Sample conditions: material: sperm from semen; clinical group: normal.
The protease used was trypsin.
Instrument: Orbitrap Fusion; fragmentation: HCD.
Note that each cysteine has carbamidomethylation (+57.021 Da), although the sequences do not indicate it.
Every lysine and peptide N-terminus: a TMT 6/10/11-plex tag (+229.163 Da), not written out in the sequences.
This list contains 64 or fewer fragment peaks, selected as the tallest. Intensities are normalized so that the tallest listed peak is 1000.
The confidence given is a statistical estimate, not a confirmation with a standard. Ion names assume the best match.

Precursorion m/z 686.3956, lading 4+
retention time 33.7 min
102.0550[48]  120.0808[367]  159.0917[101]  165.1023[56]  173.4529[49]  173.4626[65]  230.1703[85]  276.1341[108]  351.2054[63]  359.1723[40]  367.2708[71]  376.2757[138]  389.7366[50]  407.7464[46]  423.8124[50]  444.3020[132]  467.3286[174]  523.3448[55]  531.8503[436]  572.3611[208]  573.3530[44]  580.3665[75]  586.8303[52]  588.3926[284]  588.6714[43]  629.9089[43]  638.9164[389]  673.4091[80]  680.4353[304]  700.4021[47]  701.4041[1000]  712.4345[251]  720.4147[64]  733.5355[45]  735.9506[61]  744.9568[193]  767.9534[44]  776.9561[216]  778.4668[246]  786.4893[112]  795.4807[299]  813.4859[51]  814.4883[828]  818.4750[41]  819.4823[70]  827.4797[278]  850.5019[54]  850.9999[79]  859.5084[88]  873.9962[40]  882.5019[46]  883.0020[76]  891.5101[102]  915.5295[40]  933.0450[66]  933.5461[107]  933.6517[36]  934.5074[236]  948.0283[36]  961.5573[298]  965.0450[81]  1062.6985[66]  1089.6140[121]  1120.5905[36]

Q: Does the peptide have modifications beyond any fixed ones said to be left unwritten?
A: Yes. Modification list: oxidation on M10.

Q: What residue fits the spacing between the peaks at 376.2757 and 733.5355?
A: With a residue mass of 357.2579, lysine (K) with a TMT 6/10/11-plex tag matches the gap of 357.2598.

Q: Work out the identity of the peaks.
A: 376.2757 is y1 +K | 733.5355 is y2 +K | 367.2708 is y2++ | 423.8124 is y3++ +I | 933.6517 is y4 +S | 467.3286 is y4++ | 1062.6985 is y5 +E | 531.8503 is y5++ | 588.3926 is y6++ +I | 638.9164 is y7++ +T | 712.4345 is y8++ +M[Oxidation] | 776.9561 is y9++ +E | 827.4797 is y10++ +T | 891.5101 is y11++ +Q | 965.0450 is y12++ +F | 444.3020 is b2 +TL | 572.3611 is b3 +Q | 701.4041 is b4 +E | 814.4883 is b5 +I | 961.5573 is b6 +F | 1089.6140 is b7 +Q | 629.9089 is y7-H2O++ | 680.4353 is y8-CH4SO++ | 744.9568 is y9-CH4SO++ | 767.9534 is y9-H2O++ | 795.4807 is y10-CH4SO++ | 818.4750 is y10-H2O++ | 859.5084 is y11-CH4SO++ | 882.5019 is y11-H2O++ | 883.0020 is y11-NH3++ | 933.0450 is y12-CH4SO++ | 673.4091 is a4 | 786.4893 is a5 | 276.1341 is int FQ | 102.0550 is Imm-E | 120.0808 is Imm-F | 230.1703 is tag ion | 933.5461 is y12-CH4SO++ isotope

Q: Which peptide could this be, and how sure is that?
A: TLQEIFQTEM[Oxidation]TIESIKK
ID confidence: near certain, 99%

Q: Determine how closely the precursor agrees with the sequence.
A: The calculated value is m/z 686.3946, and the resulting error is +1.4 ppm.

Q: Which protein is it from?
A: Tektin-3 (TEKT3, Q9BXF9), residues 368 to 384.

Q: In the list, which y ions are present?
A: y1, y2, y3, y4, y5, y6, y7, y8, y9, y10, y11 and y12.